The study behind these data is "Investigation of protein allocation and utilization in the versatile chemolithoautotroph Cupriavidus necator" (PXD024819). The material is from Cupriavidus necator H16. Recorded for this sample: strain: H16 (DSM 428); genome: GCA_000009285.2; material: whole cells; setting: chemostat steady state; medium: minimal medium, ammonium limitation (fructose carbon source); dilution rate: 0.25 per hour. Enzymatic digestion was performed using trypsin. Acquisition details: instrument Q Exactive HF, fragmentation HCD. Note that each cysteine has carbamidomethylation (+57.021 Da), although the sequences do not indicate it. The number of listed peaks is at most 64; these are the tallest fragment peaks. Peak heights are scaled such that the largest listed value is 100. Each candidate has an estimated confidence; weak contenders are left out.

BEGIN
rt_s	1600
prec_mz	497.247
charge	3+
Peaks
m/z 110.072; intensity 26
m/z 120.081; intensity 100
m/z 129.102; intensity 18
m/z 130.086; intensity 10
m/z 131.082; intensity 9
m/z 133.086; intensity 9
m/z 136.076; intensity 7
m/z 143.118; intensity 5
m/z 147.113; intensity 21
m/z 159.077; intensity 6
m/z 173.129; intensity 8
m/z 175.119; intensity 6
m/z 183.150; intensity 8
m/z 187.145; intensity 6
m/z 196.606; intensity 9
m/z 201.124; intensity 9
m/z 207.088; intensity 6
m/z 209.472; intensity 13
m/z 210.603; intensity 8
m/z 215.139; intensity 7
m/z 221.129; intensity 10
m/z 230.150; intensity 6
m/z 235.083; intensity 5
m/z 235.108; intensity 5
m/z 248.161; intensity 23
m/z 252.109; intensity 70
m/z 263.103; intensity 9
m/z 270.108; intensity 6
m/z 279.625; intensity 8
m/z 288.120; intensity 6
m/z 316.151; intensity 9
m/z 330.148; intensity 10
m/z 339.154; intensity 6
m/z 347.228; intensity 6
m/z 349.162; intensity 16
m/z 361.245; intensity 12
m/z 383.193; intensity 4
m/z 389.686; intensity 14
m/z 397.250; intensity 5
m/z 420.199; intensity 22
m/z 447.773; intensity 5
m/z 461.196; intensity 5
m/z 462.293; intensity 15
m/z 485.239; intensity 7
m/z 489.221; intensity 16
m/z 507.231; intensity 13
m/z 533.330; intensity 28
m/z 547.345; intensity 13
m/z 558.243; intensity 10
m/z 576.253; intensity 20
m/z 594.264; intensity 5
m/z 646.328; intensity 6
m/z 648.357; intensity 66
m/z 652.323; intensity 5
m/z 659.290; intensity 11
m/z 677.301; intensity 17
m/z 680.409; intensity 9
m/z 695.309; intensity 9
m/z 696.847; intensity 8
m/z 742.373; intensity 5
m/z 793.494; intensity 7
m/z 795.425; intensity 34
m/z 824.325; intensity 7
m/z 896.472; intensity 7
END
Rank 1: HNPASSTFDATLTK, 99%
Modifications: none
Molecular formula: C64H100N18O23
Calculated monoisotopic mass: 1488.7209 Da
Cleavages seen: 12 of 13
Cleavage: one end was not made by the enzyme
Stretches of unproven order: H1-N2
Peak labels: 120.081 (immonium F); 252.109 (b(2)); 648.357 (y(6)); 795.425 (y(7)); 533.330 (y(5)); 110.072 (immonium H); 248.161 (y(2)); 420.199 (b(4)); 147.113 (y(1)); 576.253 (b(6)-H2O); 129.102 (y(1)-H2O); 677.301 (b(7)-H2O); 349.162 (b(3)); 489.221 (b(5)-H2O); 462.293 (y(4)); 507.231 (b(5)); 361.245 (y(3)); 130.086 (y(1)-NH3); 263.103 (internal FD); 131.082 (internal AS-CO); 695.309 (b(7)); 210.603 (b(4)²⁺); 215.139 (internal TL); 896.472 (y(8)); 159.077 (internal AS); 230.150 (y(2)-H2O); 270.108 (internal DAT-H2O); 288.120 (internal DAT); 187.145 (internal TL-CO); 339.154 (b(7)-H2O²⁺); 594.264 (b(6)); 235.083 (b(2)-NH3); 235.108 (internal FD-CO)